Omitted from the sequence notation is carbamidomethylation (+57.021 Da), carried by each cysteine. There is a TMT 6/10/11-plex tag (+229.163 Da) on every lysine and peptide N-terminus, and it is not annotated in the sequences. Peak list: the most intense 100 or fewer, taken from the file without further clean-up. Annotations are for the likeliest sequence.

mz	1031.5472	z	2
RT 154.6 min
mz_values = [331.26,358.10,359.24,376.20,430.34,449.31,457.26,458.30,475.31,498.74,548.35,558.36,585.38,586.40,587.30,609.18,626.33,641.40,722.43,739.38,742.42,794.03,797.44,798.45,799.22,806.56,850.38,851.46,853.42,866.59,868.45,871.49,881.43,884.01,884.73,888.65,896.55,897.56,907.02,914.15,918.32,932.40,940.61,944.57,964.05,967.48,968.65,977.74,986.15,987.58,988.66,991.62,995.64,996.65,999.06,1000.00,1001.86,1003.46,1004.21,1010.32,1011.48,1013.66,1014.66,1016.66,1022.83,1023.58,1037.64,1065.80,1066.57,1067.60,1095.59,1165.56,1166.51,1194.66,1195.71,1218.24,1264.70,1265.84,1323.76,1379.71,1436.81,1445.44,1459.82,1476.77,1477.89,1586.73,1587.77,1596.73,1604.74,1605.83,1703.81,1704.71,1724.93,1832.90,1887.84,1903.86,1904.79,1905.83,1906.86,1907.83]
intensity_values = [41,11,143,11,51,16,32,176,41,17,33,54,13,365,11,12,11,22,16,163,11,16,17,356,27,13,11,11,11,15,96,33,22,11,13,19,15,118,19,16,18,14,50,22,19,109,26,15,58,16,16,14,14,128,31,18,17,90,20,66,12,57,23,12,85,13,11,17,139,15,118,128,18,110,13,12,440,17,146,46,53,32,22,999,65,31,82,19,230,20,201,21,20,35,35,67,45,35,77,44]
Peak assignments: 626.33: y_4+, 739.38: y_5+ +L, 868.45: y_6+ +E, 967.48: y_7+ +V, 1066.57: y_8+ +V, 1165.56: y_9+ +V, 1264.70: y_10+ +V, 1379.71: y_11+ +D, 1476.77: y_12+ +P, 1604.74: y_13+ +Q, 1703.81: y_14+ +V, 359.24: b_1+ +E, 458.30: b_2+ +V, 586.40: b_3+ +Q, 798.45: b_5+ +PD, 897.56: b_6+ +V, 996.65: b_7+ +V, 1095.59: b_8+ +V, 1194.66: b_9+ +V, 1323.76: b_10+ +E, 1436.81: b_11+ +L, 1724.93: b_13+ +CQ, 475.31: y_7-H2O++, 1459.82: y_12-NH3+, 1586.73: y_13-H2O+, 1587.77: y_13-NH3+, 331.26: a_1+, 430.34: a_2+, 558.36: a_3+, 1022.83: parent-H2O++, 587.30: b_3+ 13C, 1067.60: y_8+ 13C, 1166.51: y_9+ 13C, 1195.71: b_9+ 13C, 1265.84: y_10+ 13C, 1477.89: y_12+ 13C, 1605.83: y_13+ 13C, 1704.71: y_14+ 13C
Best hit: EVQPDVVVVELCQYR (prob. 0.99)
Formula: C88[13C]4H149N22[15N]O28S | Precursor mass error: +1.5 ppm | Intensity explained: 76% | Bonds covered: 12 of 14 | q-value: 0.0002 | Protein's organism: Homo sapiens | Observed mass: 2061.080 Da | Order not shown by the fragments: C12-Q13, Y14-R15

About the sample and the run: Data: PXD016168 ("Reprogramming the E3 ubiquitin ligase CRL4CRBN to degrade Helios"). Organism: Homo sapiens. Experimental condition: run type: fraction series; strain: Jurkat; material: cells; health: T-cell acute lymphoblastic leukemia cell line; time: 4 hours; tmt channels: vehicle (DMSO) x3, ALV1 1 µM, ALV2 1 µM; fraction: 9. Digestion protease: trypsin. Fragment spectra were generated by CID and measured on Orbitrap Fusion Lumos. Fragment tolerance: 0.5 m/z.